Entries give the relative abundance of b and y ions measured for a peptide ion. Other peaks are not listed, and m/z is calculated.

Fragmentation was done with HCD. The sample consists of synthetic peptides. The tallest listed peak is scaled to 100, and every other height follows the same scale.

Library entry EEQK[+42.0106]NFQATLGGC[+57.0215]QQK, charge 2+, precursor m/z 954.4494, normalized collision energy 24
(147.113, 5) [y1]
(259.092, 1) [b2]
(275.171, 6) [y2]
(387.151, 6) [b3]
(403.230, 6) [y3]
(557.257, 18) [b4]
(563.261, 9) [y4]
(620.282, 23) [y5]
(671.299, 14) [b5]
(677.304, 100) [y6]
(761.378, 11) [y13++]
(790.388, 46) [y7]
(818.368, 21) [b6]
(825.407, 24) [y14++]
(891.435, 71) [y8]
(946.427, 16) [b7]
(962.472, 74) [y9]
(1017.464, 14) [b8]
(1090.531, 50) [y10]
(1118.511, 7) [b9]
(1231.595, 7) [b10]
(1237.599, 42) [y11]
(1288.617, 3) [b11]
(1351.642, 50) [y12]
(1521.748, 11) [y13]

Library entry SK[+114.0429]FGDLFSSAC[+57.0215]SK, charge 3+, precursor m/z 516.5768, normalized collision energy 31
(147.113, 5) [y1]
(234.145, 8) [y2]
(276.626, 2) [y5++]
(330.177, 9) [b2]
(381.693, 2) [b6++]
(393.676, 3) [y7++]
(394.175, 15) [y3]
(465.213, 22) [y4]
(477.246, 6) [b3]
(552.245, 39) [y5]
(639.277, 100) [y6]
(649.294, 25) [b5]
(762.378, 51) [b6]
(786.345, 17) [y7]
(909.446, 5) [b7]

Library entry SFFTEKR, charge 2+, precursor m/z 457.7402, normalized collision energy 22
(175.119, 6) [y1]
(235.108, 37) [b2]
(267.156, 2) [y4++]
(303.214, 21) [y2]
(340.690, 62) [y5++]
(382.176, 6) [b3]
(414.224, 18) [y6++]
(432.257, 9) [y3]
(483.224, 2) [b4]
(533.304, 40) [y4]
(612.266, 3) [b5]
(680.373, 100) [y5]

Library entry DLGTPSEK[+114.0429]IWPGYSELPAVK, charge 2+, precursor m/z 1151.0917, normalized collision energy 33
(147.113, 3) [y1]
(229.118, 10) [b2]
(246.181, 6) [y2]
(286.140, 10) [b3]
(317.218, 1) [y3]
(387.187, 6) [b4]
(414.271, 57) [y4]
(527.355, 11) [y5]
(656.398, 3) [y6]
(700.315, 3) [b7]
(743.430, 8) [y7]
(906.493, 3) [y8]
(942.453, 7) [b8]
(958.002, 14) [y16++]
(963.515, 7) [y9]
(1055.537, 9) [b9]
(1060.567, 100) [y10]
(1241.616, 5) [b10]
(1246.647, 47) [y11]
(1359.731, 13) [y12]
(1558.754, 2) [b13]
(1601.869, 4) [y13]
(1817.943, 2) [y15]
(1914.996, 4) [y16]

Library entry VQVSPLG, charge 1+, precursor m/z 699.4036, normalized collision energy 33
(189.123, 8) [y2]
(228.134, 82) [b2]
(286.176, 100) [y3]
(327.203, 28) [b3]
(373.208, 36) [y4]
(414.235, 17) [b4]
(472.277, 3) [y5]
(511.287, 3) [b5]
(600.335, 1) [y6]
(624.372, 2) [b6]

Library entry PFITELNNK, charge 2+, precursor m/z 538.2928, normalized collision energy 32
(147.113, 9) [y1]
(245.128, 100) [b2]
(261.156, 20) [y2]
(358.213, 12) [b3]
(375.199, 29) [y3]
(459.260, 4) [b4]
(488.283, 27) [y4]
(588.303, 7) [b5]
(617.325, 18) [y5]
(718.373, 73) [y6]
(815.430, 5) [b7]
(831.457, 76) [y7]
(978.525, 43) [y8]

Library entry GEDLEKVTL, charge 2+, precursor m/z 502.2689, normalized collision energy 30
(132.102, 52) [y1]
(187.071, 100) [b2]
(233.150, 63) [y2]
(302.098, 79) [b3]
(332.218, 3) [y3]
(351.723, 2) [y6++]
(415.182, 10) [b4]
(436.722, 6) [b8++]
(460.313, 34) [y4]
(544.225, 19) [b5]
(589.356, 63) [y5]
(672.320, 9) [b6]
(702.440, 27) [y6]
(771.388, 52) [b7]
(817.467, 67) [y7]
(872.436, 34) [b8]

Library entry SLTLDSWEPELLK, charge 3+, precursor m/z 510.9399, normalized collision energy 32
(147.113, 20) [y1]
(187.144, 62) [y3++]
(201.123, 32) [b2]
(260.197, 13) [y2]
(300.192, 36) [y5++]
(302.171, 7) [b3]
(373.281, 14) [y3]
(502.324, 8) [y4]
(599.376, 100) [y5]
(728.419, 17) [y6]
(803.393, 3) [b7]
(1001.530, 4) [y8]
(1116.557, 15) [y9]

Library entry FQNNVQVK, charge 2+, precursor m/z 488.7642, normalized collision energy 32
(147.113, 19) [y1]
(246.181, 17) [y2]
(276.134, 29) [b2]
(374.240, 21) [y3]
(390.177, 4) [b3]
(415.230, 5) [y7++]
(473.308, 14) [y4]
(504.220, 2) [b4]
(587.351, 16) [y5]
(603.289, 4) [b5]
(701.394, 100) [y6]
(829.453, 16) [y7]